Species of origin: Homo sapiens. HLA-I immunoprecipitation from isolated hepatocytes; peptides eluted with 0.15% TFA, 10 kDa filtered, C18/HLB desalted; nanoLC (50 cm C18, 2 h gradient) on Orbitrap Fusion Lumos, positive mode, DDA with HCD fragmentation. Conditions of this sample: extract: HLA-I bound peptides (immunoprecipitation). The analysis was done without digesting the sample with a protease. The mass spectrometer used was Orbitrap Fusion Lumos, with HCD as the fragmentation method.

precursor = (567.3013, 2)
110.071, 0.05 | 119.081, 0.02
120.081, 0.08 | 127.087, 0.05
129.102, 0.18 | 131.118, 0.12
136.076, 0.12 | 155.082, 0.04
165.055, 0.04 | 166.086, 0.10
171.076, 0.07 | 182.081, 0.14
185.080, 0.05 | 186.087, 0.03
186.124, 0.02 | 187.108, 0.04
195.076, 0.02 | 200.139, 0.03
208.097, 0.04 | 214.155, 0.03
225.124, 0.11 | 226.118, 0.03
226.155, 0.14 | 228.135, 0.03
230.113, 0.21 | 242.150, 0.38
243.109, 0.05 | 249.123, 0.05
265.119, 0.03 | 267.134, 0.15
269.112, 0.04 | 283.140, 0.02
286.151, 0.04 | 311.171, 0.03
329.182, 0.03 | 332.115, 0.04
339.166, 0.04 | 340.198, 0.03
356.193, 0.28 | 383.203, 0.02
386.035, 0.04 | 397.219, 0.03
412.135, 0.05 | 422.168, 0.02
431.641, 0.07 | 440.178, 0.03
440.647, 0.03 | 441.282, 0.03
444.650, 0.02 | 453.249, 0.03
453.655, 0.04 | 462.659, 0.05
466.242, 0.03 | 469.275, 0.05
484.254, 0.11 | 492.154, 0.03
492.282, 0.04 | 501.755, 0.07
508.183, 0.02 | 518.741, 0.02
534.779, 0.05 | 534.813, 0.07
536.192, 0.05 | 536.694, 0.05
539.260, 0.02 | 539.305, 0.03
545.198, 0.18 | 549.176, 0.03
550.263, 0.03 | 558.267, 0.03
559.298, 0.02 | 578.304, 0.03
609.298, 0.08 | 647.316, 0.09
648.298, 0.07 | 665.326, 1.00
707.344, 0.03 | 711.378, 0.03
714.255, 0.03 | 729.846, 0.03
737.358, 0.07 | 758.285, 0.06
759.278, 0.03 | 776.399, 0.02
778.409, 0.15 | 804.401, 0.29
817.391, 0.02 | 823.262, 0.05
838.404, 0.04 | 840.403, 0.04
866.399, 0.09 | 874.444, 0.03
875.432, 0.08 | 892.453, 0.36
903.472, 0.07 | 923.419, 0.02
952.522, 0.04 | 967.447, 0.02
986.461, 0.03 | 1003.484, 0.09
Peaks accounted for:
182.081: y1+ +Y
269.112: y2+ +S
440.178: y4+ +NG
665.326: y6+ +PK
778.409: y7+ +L
892.453: y8+ +N
242.150: b2+ +IQ
356.193: b3+ +N
469.275: b4+ +L
952.522: b9+
422.168: y4-H2O+
550.263: y5-H2O+
647.316: y6-H2O+
648.298: y6-NH3+
874.444: y8-H2O+
875.432: y8-NH3+
1003.484: y9-NH3+
501.755: y9-H2O++
225.124: b2-NH3+
339.166: b3-NH3+
214.155: a2+
441.282: a4+
200.139: NL-CO internal
226.155: PK internal
228.135: NL internal
243.109: QN internal
340.198: PKN internal
397.219: PKNG internal
453.249: QNLP internal
484.254: PKNGS internal
136.076: immonium Y
Peptide call: IQNLPKNGSY
Reliability: 99%
Mods: none
Chemical formula: C50H80N14O16
Calculated mass: 1132.5877 Da
Error: +0.3 ppm
Matched intensity: 50%
Bonds covered: 6 of 9
Protein match: Acyl-CoA-binding domain-containing protein 4 (ACBD4, Q8NC06)
Neutral mass: 1132.588 Da
Order taken from the database: I1-Q2, P5-K6, N7-G8